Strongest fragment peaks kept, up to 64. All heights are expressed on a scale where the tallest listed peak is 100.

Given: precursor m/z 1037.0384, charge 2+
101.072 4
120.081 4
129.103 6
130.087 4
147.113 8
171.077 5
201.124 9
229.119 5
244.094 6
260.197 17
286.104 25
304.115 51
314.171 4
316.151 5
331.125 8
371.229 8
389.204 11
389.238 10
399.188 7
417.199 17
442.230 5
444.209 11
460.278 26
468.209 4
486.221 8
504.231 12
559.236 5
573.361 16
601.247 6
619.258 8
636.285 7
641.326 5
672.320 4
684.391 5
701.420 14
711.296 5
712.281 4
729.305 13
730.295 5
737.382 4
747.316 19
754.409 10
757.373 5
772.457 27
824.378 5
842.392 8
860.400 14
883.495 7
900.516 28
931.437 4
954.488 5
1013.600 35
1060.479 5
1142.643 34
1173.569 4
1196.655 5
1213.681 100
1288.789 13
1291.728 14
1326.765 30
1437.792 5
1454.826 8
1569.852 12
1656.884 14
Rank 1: STDLSDQIAELQAQIAELK
Match confidence: almost certain, 99%
Mods: none; Chemical formula: C88H149N23O34; Calculated monoisotopic mass: 2072.0637 Da; Precursor error: -0.7 ppm; Source protein: Myosin-9 (MYH9, P35579); Position in protein: 1057-1075
Marked peaks:
101.07: Q immonium
129.10: y1-H2O
130.09: y1-NH3
147.11: y1
171.08: b2-H2O
201.12: int(LS)
229.12: int(DL)
244.09: int(DQ)
260.20: y2
286.10: b3-H2O
304.12: b3
314.17: int(IAE)
316.15: int(DLS)
331.13: int(SDQ)
371.23: y3-H2O
389.20: a4
389.24: y3
399.19: b4-H2O
417.20: b4
442.23: int(QIAE)
444.21: int(LSDQ)
460.28: y4
486.22: b5-H2O
504.23: b5
573.36: y5
601.25: b6-H2O
619.26: b6
684.39: y6-NH3
701.42: y6
729.31: b7-H2O
730.30: b7-NH3
747.32: b7
772.46: y7
842.39: b8-H2O
860.40: b8
883.50: y8-NH3
900.52: y8
931.44: b9
1013.60: y9
1060.48: b10
1142.64: y10
1173.57: b11
1196.66: y11-NH3
1213.68: y11
1326.77: y12
1437.79: y13-NH3
1454.83: y13
1569.85: y14
1656.88: y15

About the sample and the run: Sampled organism(s): Homo sapiens. Sample conditions: material: kidney tissue; method: LC-MS/MS, Q Exactive HF. The peptide ions were fragmented by HCD.